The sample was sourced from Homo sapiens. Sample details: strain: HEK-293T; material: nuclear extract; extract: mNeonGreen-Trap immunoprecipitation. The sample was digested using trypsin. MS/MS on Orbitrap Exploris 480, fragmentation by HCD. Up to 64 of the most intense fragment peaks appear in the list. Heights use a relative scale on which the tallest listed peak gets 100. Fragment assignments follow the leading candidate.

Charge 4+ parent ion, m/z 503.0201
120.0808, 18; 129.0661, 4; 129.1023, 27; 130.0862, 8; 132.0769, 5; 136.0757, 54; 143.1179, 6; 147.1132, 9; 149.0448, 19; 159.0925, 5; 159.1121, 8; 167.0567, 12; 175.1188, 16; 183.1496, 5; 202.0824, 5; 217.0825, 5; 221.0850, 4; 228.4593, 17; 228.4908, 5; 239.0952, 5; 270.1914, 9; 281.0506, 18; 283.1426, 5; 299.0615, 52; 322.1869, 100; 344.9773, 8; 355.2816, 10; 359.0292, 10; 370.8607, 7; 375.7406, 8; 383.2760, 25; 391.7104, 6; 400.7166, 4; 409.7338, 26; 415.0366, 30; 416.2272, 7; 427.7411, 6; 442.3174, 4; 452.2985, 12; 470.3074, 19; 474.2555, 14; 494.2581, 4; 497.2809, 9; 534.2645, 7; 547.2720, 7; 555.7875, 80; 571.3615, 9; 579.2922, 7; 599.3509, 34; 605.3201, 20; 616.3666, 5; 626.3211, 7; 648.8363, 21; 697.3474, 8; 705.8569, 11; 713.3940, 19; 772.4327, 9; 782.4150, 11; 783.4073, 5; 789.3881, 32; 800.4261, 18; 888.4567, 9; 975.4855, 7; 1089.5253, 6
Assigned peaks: 175.12 y1 +R; 322.19 y2 +F; 534.26 y4 +PD; 409.73 y6++ +KR; 474.26 y7++ +E; 555.79 y8++ +Y; 370.86 y8+++; 605.32 y9++ +V; 648.84 y10++ +S; 705.86 y11++ +N; 270.19 b2 +RL; 383.28 b3 +I; 470.31 b4 +S; 599.35 b5 +E; 713.39 b6 +N; 800.43 b7 +S; 400.72 b7++; 547.27 y8-NH3++; 697.35 y11-NH3++; 452.30 b4-H2O; 782.42 b7-H2O; 391.71 b7-H2O++; 355.28 a3; 772.43 a7; 202.08 NS internal; 217.08 SE internal; 497.28 KRPD internal; 120.08 imm. F; 136.08 imm. Y
Match: RLISENSVYEKRPDFR
Confidence in the match: high
Molecular formula: C88H141N27O27
Monoisotopic mass: 2008.0490 Da
Explained intensity: 60%
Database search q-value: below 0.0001
Protein's organism: Homo sapiens
Measured neutral mass: 2008.051 Da
Order taken from the database: R1-L2, K11-R12, P13-D14